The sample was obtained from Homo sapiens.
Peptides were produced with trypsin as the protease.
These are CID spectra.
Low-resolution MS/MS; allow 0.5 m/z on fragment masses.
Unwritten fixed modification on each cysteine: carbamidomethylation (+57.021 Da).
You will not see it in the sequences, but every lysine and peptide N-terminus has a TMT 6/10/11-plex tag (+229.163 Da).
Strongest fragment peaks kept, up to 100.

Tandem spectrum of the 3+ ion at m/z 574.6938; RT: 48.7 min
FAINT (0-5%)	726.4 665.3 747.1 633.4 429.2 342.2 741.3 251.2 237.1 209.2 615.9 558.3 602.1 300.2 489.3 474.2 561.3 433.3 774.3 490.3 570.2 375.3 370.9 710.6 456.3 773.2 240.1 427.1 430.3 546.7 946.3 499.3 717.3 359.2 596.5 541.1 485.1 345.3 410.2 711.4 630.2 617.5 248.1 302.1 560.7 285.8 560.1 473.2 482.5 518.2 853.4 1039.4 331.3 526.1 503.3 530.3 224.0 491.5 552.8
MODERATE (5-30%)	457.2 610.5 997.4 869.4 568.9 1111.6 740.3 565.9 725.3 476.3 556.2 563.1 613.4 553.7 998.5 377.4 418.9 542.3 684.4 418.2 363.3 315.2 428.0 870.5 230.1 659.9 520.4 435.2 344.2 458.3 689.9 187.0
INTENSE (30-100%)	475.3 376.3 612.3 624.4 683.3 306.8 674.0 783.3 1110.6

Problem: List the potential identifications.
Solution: NILIGEQLHVK
Estimated confidence: almost certain, 99%
Alternatives: -

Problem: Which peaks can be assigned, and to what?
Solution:
306.8: y3^2+
344.2: b1
376.3: y1
377.4: y1 isotope
427.1: y5^2+
457.2: b2
475.3: y2
476.3: y2 isotope
520.4: y7^2+
542.3: a3
556.2: b8^2+
568.9: prec-H2O^3+
570.2: b3
612.3: y3
613.4: y3 isotope
624.4: b9^2+
633.4: y9^2+
674.0: b10^2+
683.3: b4
684.4: b4 isotope
689.9: y10^2+
725.3: y4
726.4: y4 isotope
740.3: b5
741.3: b5 isotope
869.4: b6
870.5: b6 isotope
997.4: b7
998.5: b7 isotope
1110.6: b8
1111.6: b8 isotope

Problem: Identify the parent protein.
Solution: Inactive tyrosine-protein kinase transmembrane receptor ROR1 (ROR1, Q01973), residues 620 to 630.

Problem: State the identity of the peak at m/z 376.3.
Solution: The ion y1 accounts for m/z 376.3: the last residue (K), charge 1+.